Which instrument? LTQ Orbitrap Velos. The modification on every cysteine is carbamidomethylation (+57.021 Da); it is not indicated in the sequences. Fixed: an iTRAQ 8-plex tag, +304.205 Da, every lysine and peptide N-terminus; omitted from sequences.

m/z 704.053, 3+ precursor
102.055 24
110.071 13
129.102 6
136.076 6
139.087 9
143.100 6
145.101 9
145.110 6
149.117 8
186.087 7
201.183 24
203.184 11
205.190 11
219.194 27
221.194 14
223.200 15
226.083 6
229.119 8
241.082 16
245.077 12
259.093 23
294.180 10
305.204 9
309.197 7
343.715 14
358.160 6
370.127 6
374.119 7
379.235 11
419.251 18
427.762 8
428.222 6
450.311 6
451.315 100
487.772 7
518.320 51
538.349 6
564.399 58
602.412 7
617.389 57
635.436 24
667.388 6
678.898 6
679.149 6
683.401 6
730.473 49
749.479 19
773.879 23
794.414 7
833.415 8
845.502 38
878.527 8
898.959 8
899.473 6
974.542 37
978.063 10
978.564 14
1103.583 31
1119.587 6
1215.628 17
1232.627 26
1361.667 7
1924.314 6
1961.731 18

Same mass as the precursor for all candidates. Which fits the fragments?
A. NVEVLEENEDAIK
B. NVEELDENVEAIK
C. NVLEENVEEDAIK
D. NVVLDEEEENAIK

It is D, NVVLDEEEENAIK.

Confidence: near certain
Peak identities:
y1 451.32
y2 564.40
y3 635.44
y4 749.48
y5 878.53
b1 419.25
b2 518.32
b3 617.39
b4 730.47
b5 845.50
b6 974.54
b7 1103.58
b8 1232.63
b9 1361.67
y7-NH3 1119.59
int(NA) 186.09
int(LD) 229.12
int(EE-H2O) 241.08
int(DE) 245.08
int(EE) 259.09
int(LDE) 358.16
int(DEE) 374.12
imm(E) 102.06